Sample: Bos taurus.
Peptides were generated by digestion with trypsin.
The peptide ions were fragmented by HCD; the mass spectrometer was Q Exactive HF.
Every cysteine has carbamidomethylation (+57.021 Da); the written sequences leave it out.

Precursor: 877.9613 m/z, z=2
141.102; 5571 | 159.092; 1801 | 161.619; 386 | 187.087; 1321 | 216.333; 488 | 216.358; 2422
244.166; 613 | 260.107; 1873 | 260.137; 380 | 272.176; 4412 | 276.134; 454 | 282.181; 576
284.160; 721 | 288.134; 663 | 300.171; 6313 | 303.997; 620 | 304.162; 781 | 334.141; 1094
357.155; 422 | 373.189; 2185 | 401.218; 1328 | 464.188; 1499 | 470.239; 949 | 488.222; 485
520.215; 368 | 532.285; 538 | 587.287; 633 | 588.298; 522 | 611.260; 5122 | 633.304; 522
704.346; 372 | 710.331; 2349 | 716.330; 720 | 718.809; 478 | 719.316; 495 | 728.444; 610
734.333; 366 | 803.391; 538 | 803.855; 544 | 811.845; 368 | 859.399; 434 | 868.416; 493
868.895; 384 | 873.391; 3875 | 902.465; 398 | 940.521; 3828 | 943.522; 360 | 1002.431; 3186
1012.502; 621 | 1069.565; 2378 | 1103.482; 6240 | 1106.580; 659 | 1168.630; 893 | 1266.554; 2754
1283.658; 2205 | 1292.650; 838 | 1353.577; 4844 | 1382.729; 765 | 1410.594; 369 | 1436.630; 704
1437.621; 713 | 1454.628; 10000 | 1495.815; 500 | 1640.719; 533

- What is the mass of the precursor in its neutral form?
  1753.908 Da, found by subtracting 1.00728 from the m/z and multiplying the difference by 2.

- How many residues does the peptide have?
  It has 15 residues.

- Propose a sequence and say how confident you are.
  VCLVDVEPDALQQLR
ID confidence: secure, 99%

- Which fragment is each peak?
  940.521 -> y(8) | 1069.565 -> y(9) | 1283.658 -> y(11) | 373.189 -> b(3) | 260.107 -> b(2) | 1168.630 -> y(10) | 1382.729 -> y(12) | 587.287 -> b(5) | 728.444 -> y(6) | 1495.815 -> y(13)

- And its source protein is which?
  MAGUK p55 subfamily member 3 (MPP3, E1BGZ5), residues 478 to 492.

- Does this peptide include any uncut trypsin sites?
  None were missed.

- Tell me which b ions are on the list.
  b2, b3 and b5.